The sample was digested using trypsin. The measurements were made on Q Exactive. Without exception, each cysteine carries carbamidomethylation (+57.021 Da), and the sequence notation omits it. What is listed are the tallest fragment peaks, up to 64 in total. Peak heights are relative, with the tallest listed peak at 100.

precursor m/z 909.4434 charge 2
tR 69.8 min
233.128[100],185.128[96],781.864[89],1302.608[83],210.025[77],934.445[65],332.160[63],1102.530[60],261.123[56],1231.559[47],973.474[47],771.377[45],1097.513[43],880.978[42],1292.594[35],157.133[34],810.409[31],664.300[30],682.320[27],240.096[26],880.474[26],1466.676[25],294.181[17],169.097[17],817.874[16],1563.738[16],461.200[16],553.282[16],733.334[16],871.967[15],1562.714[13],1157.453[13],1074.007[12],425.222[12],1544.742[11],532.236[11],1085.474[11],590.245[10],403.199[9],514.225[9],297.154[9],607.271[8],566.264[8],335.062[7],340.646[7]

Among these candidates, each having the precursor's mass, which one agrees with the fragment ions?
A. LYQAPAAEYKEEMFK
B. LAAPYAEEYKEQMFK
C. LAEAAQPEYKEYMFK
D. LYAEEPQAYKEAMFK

B: LAAPYAEEYKEQMFK.

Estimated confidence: 0.99
Fragment ions: 157.133: a2; 169.097: internal-AP; 185.128: b2; 233.128: internal-PY-CO; 261.123: internal-PY; 294.181: y2; 332.160: internal-APY; 403.199: internal-AAPY; 425.222: y3; 461.200: internal-PYAE; 553.282: y4; 590.245: internal-PYAEE; 607.271: y9-H2O++; 664.300: y5-H2O; 682.320: y5; 733.334: y11++; 781.864: y12++; 810.409: y6; 973.474: y7; 1102.530: y8; 1231.559: y9; 1302.608: y10; 1562.714: y12